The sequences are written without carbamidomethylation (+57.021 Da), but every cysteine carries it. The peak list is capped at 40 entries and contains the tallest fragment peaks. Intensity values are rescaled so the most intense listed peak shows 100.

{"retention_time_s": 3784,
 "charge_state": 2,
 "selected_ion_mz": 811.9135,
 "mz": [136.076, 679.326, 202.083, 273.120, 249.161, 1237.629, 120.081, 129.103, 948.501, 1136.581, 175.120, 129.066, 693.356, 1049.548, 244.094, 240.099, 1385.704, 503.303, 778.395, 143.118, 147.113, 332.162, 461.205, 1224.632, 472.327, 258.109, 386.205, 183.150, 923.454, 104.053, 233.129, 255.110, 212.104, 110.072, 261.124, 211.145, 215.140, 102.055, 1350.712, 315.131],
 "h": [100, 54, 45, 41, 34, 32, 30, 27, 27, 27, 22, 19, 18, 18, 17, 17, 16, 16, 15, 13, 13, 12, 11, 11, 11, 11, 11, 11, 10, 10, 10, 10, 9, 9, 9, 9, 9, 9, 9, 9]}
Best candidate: NSALTSTGLVPFMER, probability 99%
PTMs: none
Chemical formula: C70H115N19O23S
Precursor mass error: -0.6 ppm
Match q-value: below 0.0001
Measured neutral mass: 1621.812 Da
Order not fixed by the main ion series: N1-S2, G8-L9, P11-E14
Labelled peaks: 679.326 = y5, 202.083 = b2, 273.120 = b3, 1237.629 = y11, 120.081 = imm F, 948.501 = y8, 1136.581 = y10, 175.120 = y1, 1049.548 = y9, 778.395 = y6, 386.205 = b4, 104.053 = imm M, 255.110 = b3-H2O, 215.140 = int. LT, 102.055 = imm E, 1350.712 = y12

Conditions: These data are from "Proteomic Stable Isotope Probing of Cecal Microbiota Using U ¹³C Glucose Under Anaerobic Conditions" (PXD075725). Sample conditions: organism: mouse cecal microbiota; treatment: 100% U-13C glucose labelling; medium: deoxygenated M9 medium with 0.3 g/L sodium thioglycolate; setting: anaerobic incubation. Peptides were generated by digestion with trypsin. The mass spectrometer used was Orbitrap Fusion Lumos, with HCD as the fragmentation method.